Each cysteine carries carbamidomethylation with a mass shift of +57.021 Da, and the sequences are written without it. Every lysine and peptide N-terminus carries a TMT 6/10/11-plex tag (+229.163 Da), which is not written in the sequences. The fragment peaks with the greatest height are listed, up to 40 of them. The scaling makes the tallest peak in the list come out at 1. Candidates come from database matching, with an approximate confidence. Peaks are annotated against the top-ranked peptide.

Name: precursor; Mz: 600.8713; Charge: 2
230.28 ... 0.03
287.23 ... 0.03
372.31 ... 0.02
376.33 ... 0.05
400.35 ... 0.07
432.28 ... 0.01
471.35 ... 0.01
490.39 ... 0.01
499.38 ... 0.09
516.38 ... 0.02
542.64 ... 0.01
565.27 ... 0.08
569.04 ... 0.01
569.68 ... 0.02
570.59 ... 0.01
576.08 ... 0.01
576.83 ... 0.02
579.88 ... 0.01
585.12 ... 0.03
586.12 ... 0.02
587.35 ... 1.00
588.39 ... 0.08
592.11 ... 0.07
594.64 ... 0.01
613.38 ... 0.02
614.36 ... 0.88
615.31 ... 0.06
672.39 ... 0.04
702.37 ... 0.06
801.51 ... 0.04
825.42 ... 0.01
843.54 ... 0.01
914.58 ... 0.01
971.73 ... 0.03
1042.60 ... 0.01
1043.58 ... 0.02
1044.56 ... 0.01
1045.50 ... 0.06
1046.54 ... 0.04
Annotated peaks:
287.23  b(1)
372.31  a(2)
376.33  y(1)
400.35  b(2)
490.39  y(2)
499.38  b(3)
587.35  y(3)
588.39  y(3) iso1
592.11  prec-18(2+)
614.36  b(4)
615.31  b(4) iso1
702.37  y(4)
801.51  y(5)
Peptide call: GLVDPNK [65%]; GIVDPNK [35%]
These differ only by I and L, which have the same mass.

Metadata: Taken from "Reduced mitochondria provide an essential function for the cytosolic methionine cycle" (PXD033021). The sample was obtained from Paratrimastix pyriformis. Sample details: material: cells; tmt channels: differential centrifugation subcellular fractions (LOPIT). Digestion enzyme: trypsin. Instrument used: Orbitrap Fusion. Fragmentation used: CID. The fragment scans are low resolution (about ±0.5 m/z).